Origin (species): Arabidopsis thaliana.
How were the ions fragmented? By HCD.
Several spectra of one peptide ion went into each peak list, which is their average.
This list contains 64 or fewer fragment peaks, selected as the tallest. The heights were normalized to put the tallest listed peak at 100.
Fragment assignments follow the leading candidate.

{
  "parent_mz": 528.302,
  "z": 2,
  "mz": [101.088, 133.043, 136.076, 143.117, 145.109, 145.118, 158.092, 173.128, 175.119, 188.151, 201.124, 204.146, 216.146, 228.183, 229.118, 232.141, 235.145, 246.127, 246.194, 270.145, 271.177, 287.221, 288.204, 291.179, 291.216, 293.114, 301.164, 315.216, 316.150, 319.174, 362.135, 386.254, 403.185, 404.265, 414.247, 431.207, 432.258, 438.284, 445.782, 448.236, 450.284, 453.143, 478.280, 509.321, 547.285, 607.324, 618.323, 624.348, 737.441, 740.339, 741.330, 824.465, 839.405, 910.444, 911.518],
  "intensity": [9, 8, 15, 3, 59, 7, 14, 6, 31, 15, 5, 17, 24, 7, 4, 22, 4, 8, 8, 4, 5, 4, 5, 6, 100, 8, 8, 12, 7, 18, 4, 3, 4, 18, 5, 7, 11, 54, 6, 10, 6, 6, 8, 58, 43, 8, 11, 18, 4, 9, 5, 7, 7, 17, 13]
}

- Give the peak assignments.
  whole tag (145.109), int. SL-CO (173.128), int. SL (201.124), a(1) (204.146), int. LD (229.118), b(1) (232.141), a(2) (291.179), y(1) (291.216), b(2)-H2O (301.164), int. SLD (316.150), b(2) (319.174), a(3) (404.265), b(3)-H2O (414.247), b(3) (432.258), y(2) (438.284), y(3) (509.321), b(4) (547.285), y(4)-NH3 (607.324), b(5) (618.323), y(4) (624.348), y(6) (824.465)

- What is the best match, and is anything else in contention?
  [iTRAQ4plex]-SSLDAFK[iTRAQ4plex]
How sure: 99%
Also possible: -

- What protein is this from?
  ADP,ATP carrier protein 1, mitochondrial (AAC1, P31167), residues 326 to 332.

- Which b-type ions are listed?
  b1, b2, b3, b4 and b5.